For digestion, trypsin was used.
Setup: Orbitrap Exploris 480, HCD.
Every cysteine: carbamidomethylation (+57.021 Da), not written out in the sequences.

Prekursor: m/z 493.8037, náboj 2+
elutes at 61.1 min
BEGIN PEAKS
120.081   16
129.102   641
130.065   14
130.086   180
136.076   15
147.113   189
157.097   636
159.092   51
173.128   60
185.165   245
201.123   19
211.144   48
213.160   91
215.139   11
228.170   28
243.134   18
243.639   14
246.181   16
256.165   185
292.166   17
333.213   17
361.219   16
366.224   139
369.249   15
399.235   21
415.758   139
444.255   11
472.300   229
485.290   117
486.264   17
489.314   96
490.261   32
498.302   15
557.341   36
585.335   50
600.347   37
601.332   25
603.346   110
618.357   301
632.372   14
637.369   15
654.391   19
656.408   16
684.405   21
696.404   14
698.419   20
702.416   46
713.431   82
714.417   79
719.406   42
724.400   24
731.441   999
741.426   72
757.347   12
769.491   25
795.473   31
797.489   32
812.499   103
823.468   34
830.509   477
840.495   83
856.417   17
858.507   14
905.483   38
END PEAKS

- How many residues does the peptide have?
  Number of residues: 8.

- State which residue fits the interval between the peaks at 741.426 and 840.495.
  The gap is 99.069, which matches valine (V), residue mass 99.068.

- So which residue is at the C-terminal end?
  Lysine, K.

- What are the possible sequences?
  - (carb)-LVLERSVK: 90%

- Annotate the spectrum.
  129.10 a(1), 130.09 y(1)-NH3, 147.11 y(1), 157.10 b(1), 185.17 VL-CO internal, 213.16 VL internal, 215.14 LE-CO internal, 228.17 a(2), 243.13 LE internal, 246.18 y(2), 256.17 b(2), 333.21 y(3), 366.22 y(6)++, 369.25 b(3), 399.24 LER internal, 415.76 y(7)++, 485.29 parent-NH3++, 486.26 LERS internal, 489.31 y(4), 498.30 VLER internal, 600.35 y(5)-H2O, 601.33 y(5)-NH3, 618.36 y(5), 637.37 b(5)-NH3, 654.39 b(5), 713.43 y(6)-H2O, 714.42 y(6)-NH3, 724.40 b(6)-NH3, 731.44 y(6), 741.43 b(6), 812.50 y(7)-H2O, 823.47 b(7)-NH3, 830.51 y(7), 840.50 b(7)

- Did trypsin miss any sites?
  1, namely after R5.